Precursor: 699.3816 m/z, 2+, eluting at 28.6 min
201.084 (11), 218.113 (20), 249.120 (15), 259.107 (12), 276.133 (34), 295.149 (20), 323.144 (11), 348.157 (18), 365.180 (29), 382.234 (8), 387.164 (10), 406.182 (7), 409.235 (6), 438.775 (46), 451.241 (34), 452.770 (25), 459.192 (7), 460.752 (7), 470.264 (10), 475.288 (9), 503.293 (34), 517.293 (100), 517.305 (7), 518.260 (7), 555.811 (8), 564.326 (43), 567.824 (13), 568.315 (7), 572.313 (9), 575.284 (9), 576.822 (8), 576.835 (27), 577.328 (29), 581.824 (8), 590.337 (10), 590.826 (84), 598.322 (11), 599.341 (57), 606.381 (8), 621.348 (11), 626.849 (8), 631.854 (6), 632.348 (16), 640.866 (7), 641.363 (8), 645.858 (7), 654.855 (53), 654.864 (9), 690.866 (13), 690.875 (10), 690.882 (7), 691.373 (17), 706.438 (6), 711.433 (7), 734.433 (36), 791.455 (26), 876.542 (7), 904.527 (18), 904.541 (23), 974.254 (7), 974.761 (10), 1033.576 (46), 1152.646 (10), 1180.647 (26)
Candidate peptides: {"AGGHKLGLGLEFQA": 0.99}
Modified residues: none
Elemental formula: C63H100N18O18
Explained intensity: 61%
Backbone bonds with an ion: 10 of 13
From protein: Non-selective voltage-gated ion channel VDAC1 (Vdac1, Q60932)
Protein's organism: Mus musculus
Residues the ladder does not order: A1-H4
Assigned peaks:
b11 2+ 517.29
b12 2+ 590.83
b13 2+ 654.86
b11 1033.58
b6 564.33
b8 734.43
internal FQ 276.13
b5 451.24
y3 365.18
b9 791.46
b12 1180.65
b10 2+ 452.77
b10 904.54
a4 295.15
y2 218.11
y3-NH3 348.16
precursor-NH3 2+ 13C 691.37
precursor-NH3 2+ 690.87
b4 323.14
y2-NH3 201.08
b7 621.35
y11-NH3 2+ 598.32
a12 1152.65
b12-H2O 2+ 581.82
b13-H2O 2+ 645.86
internal LEFQ 518.26
a10 876.54
a8 706.44

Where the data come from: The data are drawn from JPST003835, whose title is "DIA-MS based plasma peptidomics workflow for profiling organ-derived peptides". In terms of species, the sample is from Mus musculus. Experimental condition: material: kidney; extract: endogenous peptide extract. These peptides were analyzed without prior protease digestion. Acquisition instrument: timsTOF HT.